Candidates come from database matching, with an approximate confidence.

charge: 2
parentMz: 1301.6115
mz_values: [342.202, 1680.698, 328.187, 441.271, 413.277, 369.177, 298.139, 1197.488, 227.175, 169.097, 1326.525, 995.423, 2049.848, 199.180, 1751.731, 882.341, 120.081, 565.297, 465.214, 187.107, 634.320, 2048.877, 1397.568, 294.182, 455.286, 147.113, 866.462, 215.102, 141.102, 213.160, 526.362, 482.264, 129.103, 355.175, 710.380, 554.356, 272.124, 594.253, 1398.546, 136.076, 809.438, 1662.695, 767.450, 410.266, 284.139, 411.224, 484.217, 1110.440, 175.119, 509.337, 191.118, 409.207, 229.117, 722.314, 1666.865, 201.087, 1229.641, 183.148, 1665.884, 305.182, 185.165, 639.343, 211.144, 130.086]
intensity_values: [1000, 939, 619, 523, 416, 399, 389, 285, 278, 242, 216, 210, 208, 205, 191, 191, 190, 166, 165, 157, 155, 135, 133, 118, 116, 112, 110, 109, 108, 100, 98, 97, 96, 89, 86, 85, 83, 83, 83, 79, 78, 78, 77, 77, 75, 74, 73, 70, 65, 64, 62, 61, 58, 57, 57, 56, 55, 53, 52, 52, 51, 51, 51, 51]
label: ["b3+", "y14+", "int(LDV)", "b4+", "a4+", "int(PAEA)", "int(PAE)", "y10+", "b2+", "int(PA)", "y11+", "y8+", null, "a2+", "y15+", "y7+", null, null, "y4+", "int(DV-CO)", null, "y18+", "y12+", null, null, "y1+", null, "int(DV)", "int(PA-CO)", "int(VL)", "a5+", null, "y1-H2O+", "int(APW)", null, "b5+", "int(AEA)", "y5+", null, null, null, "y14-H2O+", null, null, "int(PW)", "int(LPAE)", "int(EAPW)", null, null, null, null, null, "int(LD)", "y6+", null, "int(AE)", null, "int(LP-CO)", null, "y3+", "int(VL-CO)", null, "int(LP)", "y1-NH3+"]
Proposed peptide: LLDVLPAEAPWAESDLC(cam)QEC(cam)GTK
Confidence in the match: 99%
Modifications: carbamidomethylation on C17 and carbamidomethylation on C20; Molecular formula: C112H176N28O39S2; Explained intensity: 79%; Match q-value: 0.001; Observed mass: 2601.208 Da

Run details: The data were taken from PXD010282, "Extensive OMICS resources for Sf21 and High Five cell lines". Species listed for the study: Spodoptera frugiperda and Trichoplusia ni. Proteins were cut into peptides with trypsin. The peak lists were processed by MaxQuant, which moves fragments of known charge to their 1+ m/z.